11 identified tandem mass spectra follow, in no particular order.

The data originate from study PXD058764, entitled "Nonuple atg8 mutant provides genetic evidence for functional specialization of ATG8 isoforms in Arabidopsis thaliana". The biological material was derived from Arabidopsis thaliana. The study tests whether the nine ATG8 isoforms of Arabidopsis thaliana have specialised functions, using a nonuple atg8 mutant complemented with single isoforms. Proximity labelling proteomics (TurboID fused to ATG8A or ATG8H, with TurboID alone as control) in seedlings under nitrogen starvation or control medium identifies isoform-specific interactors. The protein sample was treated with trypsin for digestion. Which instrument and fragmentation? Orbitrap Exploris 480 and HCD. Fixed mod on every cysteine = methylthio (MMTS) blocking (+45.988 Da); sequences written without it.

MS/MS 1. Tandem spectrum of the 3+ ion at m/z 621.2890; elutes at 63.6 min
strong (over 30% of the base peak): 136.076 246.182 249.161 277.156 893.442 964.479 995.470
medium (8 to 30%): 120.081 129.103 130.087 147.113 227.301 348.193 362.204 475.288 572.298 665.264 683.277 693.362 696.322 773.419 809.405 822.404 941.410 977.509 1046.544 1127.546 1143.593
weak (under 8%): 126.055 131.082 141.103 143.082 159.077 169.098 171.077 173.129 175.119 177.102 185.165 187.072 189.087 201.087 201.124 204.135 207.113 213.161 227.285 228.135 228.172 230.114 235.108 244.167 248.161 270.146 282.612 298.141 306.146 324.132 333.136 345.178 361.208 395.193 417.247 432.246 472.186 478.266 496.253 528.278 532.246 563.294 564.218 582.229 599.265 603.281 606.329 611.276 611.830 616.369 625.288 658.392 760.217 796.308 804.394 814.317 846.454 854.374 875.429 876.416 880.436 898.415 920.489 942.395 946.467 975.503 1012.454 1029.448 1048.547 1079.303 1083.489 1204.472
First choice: HGENGSTMAGFDIQNVGK
Conf.: almost certain
PTMs: none
Elemental formula: C77H120N24O28S
Monoisotopic mass: 1860.8425 Da
Matched peaks:
- imm. F, 120.081
- y1-H2O, 129.103
- y1-NH3, 130.087
- y1, 147.113
- y2, 204.135
- b6-H2O++, 282.612
- b3, 324.132
- b7-H2O++, 333.136
- y4, 417.247
- y5-NH3, 528.278
- b6-H2O, 564.218
- b6, 582.229
- y6, 658.392
- b7-H2O, 665.264
- b7, 683.277
- y7, 773.419
- b8-H2O, 796.308
- b8, 814.317
- y8, 920.489
- y9, 977.509
- y10, 1048.547
- b12, 1204.472

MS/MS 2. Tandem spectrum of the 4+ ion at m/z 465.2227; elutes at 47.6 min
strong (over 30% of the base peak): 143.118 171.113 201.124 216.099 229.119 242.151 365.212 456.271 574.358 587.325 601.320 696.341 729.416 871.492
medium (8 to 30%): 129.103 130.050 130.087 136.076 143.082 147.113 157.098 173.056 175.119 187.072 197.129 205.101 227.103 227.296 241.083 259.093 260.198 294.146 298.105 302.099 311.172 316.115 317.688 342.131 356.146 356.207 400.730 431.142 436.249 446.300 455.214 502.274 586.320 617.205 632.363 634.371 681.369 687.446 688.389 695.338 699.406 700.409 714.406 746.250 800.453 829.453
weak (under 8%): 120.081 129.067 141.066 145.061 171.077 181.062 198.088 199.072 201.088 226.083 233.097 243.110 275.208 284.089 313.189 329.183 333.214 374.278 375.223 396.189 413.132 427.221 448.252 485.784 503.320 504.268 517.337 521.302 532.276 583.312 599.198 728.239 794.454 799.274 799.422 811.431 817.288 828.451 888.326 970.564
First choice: DGEEGEEAAVAAPEEVKK
Conf.: almost certain
PTMs: none
Elemental formula: C77H124N20O33
Monoisotopic mass: 1856.8640 Da
Matched peaks:
- y1-H2O, 129.103
- y1-NH3, 130.087
- a2, 145.061
- y1, 147.113
- b2, 173.056
- AAV internal, 242.151
- y2, 275.208
- b3-H2O, 284.089
- GEE-H2O internal, 298.105
- b3, 302.099
- AAVA internal, 313.189
- GEE internal, 316.115
- PEE internal, 356.146
- y6-H2O++, 356.207
- y6++, 365.212
- y3, 374.278
- y7++, 400.730
- b4-H2O, 413.132
- b4, 431.142
- y8++, 436.249
- PEEV internal, 455.214
- y9++, 485.784
- y4, 503.320
- y10++, 521.302
- PEEVK internal, 583.312
- b6-H2O, 599.198
- b6, 617.205
- y5, 632.363
- b7-H2O, 728.239
- y6, 729.416
- b7, 746.250
- b8-H2O, 799.274
- y7, 800.453
- b8, 817.288
- y8, 871.492
- b9, 888.326
- y9, 970.564

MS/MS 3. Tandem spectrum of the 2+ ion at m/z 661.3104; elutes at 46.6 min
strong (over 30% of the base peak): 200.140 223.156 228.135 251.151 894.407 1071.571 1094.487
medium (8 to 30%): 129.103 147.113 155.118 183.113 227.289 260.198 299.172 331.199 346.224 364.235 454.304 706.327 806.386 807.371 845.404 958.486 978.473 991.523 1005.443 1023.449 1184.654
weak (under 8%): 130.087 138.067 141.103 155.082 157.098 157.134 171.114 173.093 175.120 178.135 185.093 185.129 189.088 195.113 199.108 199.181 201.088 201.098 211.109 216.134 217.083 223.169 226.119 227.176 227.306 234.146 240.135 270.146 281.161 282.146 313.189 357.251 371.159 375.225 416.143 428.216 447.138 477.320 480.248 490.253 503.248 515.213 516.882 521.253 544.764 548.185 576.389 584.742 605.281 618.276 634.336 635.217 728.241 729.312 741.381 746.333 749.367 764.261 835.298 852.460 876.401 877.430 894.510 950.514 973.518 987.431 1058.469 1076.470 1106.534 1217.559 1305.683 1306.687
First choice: NLAESTTDDDLK
Conf.: almost certain
PTMs: none
Elemental formula: C53H88N14O25
Monoisotopic mass: 1320.6045 Da
Matched peaks:
- y1-H2O, 129.103
- y1-NH3, 130.087
- y1, 147.113
- LA-CO internal, 157.134
- AE-CO internal, 173.093
- LA internal, 185.129
- ST internal, 189.088
- a2, 200.140
- AE internal, 201.088
- b2-NH3, 211.109
- ES internal, 217.083
- b2, 228.135
- y2, 260.198
- b3-H2O, 281.161
- b3-NH3, 282.146
- b3, 299.172
- y3, 375.225
- b4, 428.216
- TDDD internal, 447.138
- y4, 490.253
- y5, 605.281
- y6, 706.327
- y7, 807.371
- y8-H2O, 876.401
- y8, 894.407
- y9-H2O, 1005.443
- y9, 1023.449
- y10-H2O, 1076.470
- y10, 1094.487

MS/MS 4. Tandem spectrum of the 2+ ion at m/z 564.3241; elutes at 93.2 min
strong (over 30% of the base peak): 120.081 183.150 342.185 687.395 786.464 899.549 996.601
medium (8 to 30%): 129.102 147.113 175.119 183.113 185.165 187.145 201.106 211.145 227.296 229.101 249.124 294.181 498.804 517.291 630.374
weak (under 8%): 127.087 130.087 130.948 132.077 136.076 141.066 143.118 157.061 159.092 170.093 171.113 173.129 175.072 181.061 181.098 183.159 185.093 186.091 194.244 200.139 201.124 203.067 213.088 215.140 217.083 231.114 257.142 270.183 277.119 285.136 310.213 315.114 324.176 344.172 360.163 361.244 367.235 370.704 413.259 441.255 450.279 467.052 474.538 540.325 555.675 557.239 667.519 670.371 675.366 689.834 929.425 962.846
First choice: MPIVGLGVWR
Conf.: almost certain
PTMs: none
Elemental formula: C53H86N14O11S
Monoisotopic mass: 1126.6321 Da
Matched peaks:
- GL-CO internal, 143.118
- imm. W, 159.092
- GL internal, 171.113
- y1, 175.119
- PI-CO internal, 183.150
- a2, 201.106
- PI internal, 211.145
- b2, 229.101
- IVG internal, 270.183
- PIV internal, 310.213
- b3-H2O, 324.176
- b3, 342.185
- y2-NH3, 344.172
- PIVG internal, 367.235
- a4, 413.259
- b4, 441.255
- y8++, 450.279
- y9++, 498.804
- y4, 517.291
- y5, 630.374
- y6-NH3, 670.371
- y6, 687.395
- y7, 786.464
- y8, 899.549
- y9, 996.601

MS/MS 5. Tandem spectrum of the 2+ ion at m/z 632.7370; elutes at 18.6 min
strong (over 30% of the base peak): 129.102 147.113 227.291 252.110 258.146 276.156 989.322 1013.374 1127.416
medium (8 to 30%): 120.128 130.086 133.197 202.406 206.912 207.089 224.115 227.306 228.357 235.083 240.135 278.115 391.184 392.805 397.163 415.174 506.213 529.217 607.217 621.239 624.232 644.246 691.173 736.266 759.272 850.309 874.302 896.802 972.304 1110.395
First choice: HNYNDDDDEK
Conf.: almost certain
PTMs: none
Elemental formula: C50H69N15O24
Monoisotopic mass: 1263.4640 Da
Matched peaks:
- y1-H2O, 129.102
- y1-NH3, 130.086
- y1, 147.113
- a2, 224.115
- b2-NH3, 235.083
- b2, 252.110
- y2-H2O, 258.146
- y2, 276.156
- NY internal, 278.115
- y3, 391.184
- b3-H2O, 397.163
- b3, 415.174
- y4, 506.213
- b4, 529.217
- y5, 621.239
- parent-NH3++, 624.232
- b5, 644.246
- y6, 736.266
- b6, 759.272
- y7, 850.309
- b7, 874.302
- b8-NH3, 972.304
- b8, 989.322
- y8, 1013.374
- y9-NH3, 1110.395
- y9, 1127.416

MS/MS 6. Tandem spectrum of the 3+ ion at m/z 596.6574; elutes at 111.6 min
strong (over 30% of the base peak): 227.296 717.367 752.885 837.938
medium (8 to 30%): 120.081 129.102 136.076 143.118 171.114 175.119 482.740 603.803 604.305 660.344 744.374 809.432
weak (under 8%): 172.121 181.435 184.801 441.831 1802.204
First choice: LGLANLLELREECLR
Conf.: almost certain
PTMs: only the fixed ones
Elemental formula: C76H134N22O23S2
Monoisotopic mass: 1786.9434 Da
Matched peaks:
- a2, 143.118
- b2, 171.114
- y1, 175.119
- y7++, 482.740
- y9++, 603.803
- y9++ iso1, 604.305
- y10++, 660.344
- y11++, 717.367
- y12-NH3++, 744.374
- y12++, 752.885
- y13++, 809.432
- y14++, 837.938

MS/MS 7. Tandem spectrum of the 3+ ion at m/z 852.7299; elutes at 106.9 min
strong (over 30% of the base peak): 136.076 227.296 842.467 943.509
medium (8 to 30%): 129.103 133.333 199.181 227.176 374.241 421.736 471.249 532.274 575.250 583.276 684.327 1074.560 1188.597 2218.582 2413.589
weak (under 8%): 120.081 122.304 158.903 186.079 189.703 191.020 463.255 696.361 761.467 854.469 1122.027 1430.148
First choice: LLEDVANVDCSYNMTPEELNIK
Conf.: highly likely
PTMs: only the fixed ones
Elemental formula: C108H174N26O39S3
Monoisotopic mass: 2555.1594 Da
Matched peaks:
- y1-H2O, 129.103
- imm. Y, 136.076
- a2, 199.181
- b2, 227.176
- y3, 374.241
- y7++, 421.736
- y8-H2O++, 463.255
- b4, 471.249
- PEELN internal, 583.276
- PEELNI internal, 696.361
- y7, 842.467
- b8, 854.469
- y8, 943.509
- y9, 1074.560
- y10, 1188.597

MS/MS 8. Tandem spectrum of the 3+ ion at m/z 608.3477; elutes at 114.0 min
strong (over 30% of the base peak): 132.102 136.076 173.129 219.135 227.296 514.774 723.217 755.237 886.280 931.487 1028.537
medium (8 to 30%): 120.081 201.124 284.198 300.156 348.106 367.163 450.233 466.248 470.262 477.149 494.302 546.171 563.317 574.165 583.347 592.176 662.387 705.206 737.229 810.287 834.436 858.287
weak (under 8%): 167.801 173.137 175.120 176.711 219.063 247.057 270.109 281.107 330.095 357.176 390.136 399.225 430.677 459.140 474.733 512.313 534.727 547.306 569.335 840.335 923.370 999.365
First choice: LGLIDALVPPGDVLSTSR
Conf.: almost certain
PTMs: none
Elemental formula: C81H139N21O26
Monoisotopic mass: 1822.0200 Da
Matched peaks:
- y1, 175.120
- PGD internal, 270.109
- b3, 284.198
- IDA internal, 300.156
- PPGD internal, 367.163
- GLID internal, 399.225
- y4, 450.233
- y9++, 466.248
- b5-H2O, 494.302
- b5, 512.313
- y10++, 514.774
- y5, 563.317
- b6, 583.347
- y6, 662.387
- y8, 834.436
- y9, 931.487
- y10, 1028.537

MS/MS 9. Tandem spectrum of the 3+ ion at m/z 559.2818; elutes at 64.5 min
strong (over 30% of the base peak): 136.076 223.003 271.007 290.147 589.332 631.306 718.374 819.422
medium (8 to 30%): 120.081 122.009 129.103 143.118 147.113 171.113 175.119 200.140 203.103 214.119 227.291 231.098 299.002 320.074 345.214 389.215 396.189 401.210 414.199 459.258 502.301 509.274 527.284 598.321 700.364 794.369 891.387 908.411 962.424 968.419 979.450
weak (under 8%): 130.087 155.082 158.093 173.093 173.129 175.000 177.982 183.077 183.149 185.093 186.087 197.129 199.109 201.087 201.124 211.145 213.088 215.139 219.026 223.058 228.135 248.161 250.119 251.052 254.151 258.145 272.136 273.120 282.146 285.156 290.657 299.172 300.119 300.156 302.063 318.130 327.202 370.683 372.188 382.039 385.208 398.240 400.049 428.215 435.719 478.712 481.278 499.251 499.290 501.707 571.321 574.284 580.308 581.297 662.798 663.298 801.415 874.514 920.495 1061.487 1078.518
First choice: EAVNIAVANYGDNPTK
Conf.: almost certain
PTMs: none
Elemental formula: C72H114N20O26
Monoisotopic mass: 1674.8213 Da
Matched peaks:
- y1-H2O, 129.103
- y1-NH3, 130.087
- imm. Y, 136.076
- y1, 147.113
- a2, 173.093
- b2-H2O, 183.077
- b2, 201.087
- y2, 248.161
- b3-H2O, 282.146
- AVN internal, 285.156
- NIA internal, 299.172
- b3, 300.156
- y3-H2O, 327.202
- y3, 345.214
- b4-H2O, 396.189
- AVNI internal, 398.240
- b4, 414.199
- y4, 459.258
- a5, 499.290
- b5-H2O, 509.274
- b5, 527.284
- y5, 574.284
- b6-H2O, 580.308
- b6-NH3, 581.297
- b6, 598.321
- y6, 631.306
- y7, 794.369
- y8-NH3, 891.387
- y8, 908.411
- y9-NH3, 962.424
- y9, 979.450
- y10-NH3, 1061.487
- y10, 1078.518

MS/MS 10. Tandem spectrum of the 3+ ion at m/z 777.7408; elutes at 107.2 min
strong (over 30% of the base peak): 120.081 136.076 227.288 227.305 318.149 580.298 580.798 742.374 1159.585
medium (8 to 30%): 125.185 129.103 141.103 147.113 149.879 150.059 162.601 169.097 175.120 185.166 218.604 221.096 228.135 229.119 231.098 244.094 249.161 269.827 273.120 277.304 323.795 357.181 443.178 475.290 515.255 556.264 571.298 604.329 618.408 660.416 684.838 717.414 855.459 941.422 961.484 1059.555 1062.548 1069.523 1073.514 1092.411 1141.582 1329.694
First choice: VQELTGNIFGLPTDEIEASAVK
Conf.: almost certain
PTMs: none
Elemental formula: C103H167N25O36
Monoisotopic mass: 2330.2006 Da
Matched peaks:
- imm. F, 120.081
- y1-H2O, 129.103
- y1, 147.113
- b2, 228.135
- TGN internal, 273.120
- b3, 357.181
- PTDE internal, 443.178
- y5, 475.290
- PTDEI internal, 556.264
- y11++, 580.298
- y11++ iso1, 580.798
- y6, 604.329
- y7, 717.414
- b7, 742.374
- b8, 855.459
- y9, 961.484
- b10, 1059.555
- y10, 1062.548
- y11-H2O, 1141.582
- y11, 1159.585
- y13, 1329.694

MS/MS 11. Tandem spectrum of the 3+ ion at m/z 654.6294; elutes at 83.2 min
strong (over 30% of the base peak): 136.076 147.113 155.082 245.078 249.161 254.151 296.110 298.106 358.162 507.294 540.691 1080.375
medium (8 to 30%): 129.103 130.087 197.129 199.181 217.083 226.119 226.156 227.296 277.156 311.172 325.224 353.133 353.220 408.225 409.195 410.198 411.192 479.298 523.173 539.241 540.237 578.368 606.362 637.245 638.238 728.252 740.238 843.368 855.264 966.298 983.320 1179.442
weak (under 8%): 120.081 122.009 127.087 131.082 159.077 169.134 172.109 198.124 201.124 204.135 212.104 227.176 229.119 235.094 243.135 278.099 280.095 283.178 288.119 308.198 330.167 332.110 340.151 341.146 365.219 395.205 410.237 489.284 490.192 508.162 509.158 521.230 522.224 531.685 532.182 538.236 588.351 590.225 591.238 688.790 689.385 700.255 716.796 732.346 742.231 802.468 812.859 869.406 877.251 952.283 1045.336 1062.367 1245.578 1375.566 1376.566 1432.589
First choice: YLPGVGPVVPQDCTHCGK
Conf.: almost certain
PTMs: only the fixed ones
Elemental formula: C84H132N22O24S4
Monoisotopic mass: 1960.8668 Da
Matched peaks:
- y1-H2O, 129.103
- y1-NH3, 130.087
- imm. Y, 136.076
- y1, 147.113
- y2, 204.135
- a2, 249.161
- PGV internal, 254.151
- b2, 277.156
- PGVG internal, 311.172
- PQD internal, 341.146
- y3, 353.133
- VGPV internal, 353.220
- PGVGP internal, 408.225
- y4, 490.192
- PGVGPV internal, 507.294
- y9-H2O++, 531.685
- y9-NH3++, 532.182
- y9++, 540.691
- y10++, 590.225
- y5, 591.238
- y13++, 716.796
- PQDCTH internal, 728.252
- y6, 740.238
- y16++, 843.368
- y7, 855.264
- y8-NH3, 966.298
- y8, 983.320
- y9-H2O, 1062.367
- y9, 1080.375
- y10, 1179.442
- y12, 1375.566
- y12 iso1, 1376.566
- y13, 1432.589